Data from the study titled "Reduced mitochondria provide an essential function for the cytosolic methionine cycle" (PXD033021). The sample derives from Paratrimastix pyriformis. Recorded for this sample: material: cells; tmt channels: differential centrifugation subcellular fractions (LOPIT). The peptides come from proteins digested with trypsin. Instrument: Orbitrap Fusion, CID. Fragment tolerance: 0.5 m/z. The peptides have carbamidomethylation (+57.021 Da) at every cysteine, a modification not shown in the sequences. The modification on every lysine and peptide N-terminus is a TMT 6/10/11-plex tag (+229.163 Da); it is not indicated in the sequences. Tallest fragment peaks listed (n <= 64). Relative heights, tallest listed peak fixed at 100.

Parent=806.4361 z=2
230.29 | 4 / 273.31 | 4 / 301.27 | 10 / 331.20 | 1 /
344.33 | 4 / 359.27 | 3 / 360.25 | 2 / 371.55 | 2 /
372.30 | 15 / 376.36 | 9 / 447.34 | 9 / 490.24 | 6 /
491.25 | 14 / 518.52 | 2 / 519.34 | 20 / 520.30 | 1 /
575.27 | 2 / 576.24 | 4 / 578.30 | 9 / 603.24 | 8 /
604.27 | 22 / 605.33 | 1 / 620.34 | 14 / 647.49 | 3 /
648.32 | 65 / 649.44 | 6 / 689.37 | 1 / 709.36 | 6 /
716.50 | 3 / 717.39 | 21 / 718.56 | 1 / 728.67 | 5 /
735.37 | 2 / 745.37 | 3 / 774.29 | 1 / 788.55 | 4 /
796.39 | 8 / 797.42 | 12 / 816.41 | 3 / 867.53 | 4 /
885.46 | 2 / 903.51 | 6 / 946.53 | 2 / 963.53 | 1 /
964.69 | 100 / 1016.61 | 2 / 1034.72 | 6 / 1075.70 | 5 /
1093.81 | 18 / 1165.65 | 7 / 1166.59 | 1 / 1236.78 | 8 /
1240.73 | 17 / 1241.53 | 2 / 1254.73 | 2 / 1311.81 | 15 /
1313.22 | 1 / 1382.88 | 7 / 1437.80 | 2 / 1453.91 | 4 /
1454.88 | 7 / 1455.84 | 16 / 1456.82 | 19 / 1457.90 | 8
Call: AAFEPASMMAK
Match probability: 0.99
Modifications: only the fixed ones | Chemical formula: C66[13C]8H120N14[15N]2O19S2 | Mass error: +0.6 ppm | Bond coverage: 10 of 10 | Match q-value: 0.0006 | From protein: Tubulin alpha chain (PAPYR_3322, A0ABQ8UMB2) | Position in protein: 294-304 | Species: Paratrimastix pyriformis | Neutral mass: 1610.858 Da | Residues the ladder does not order: none
Peaks accounted for: {"a1": 273.31, "b1": 301.27, "a2": 344.33, "y1-NH3": 359.27, "b2": 372.30, "y1": 376.36, "y2": 447.34, "a3": 491.25, "b3": 519.34, "b3 isotope": 520.30, "y3": 578.30, "a4": 620.34, "y10-H2O++": 647.49, "b4": 648.32, "b4 isotope": 649.44, "y4": 709.36, "a5": 717.39, "b5": 745.37, "a6": 788.55, "y5": 796.39, "p-H2O++": 797.42, "b6": 816.41, "y6": 867.53, "b7-H2O": 885.46, "b7": 903.51, "y7-H2O": 946.53, "y7": 964.69, "b8-H2O": 1016.61, "b8": 1034.72, "y8-H2O": 1075.70, "y8": 1093.81, "b9": 1165.65, "b9 isotope": 1166.59, "b10": 1236.78, "y9": 1240.73, "y10": 1311.81}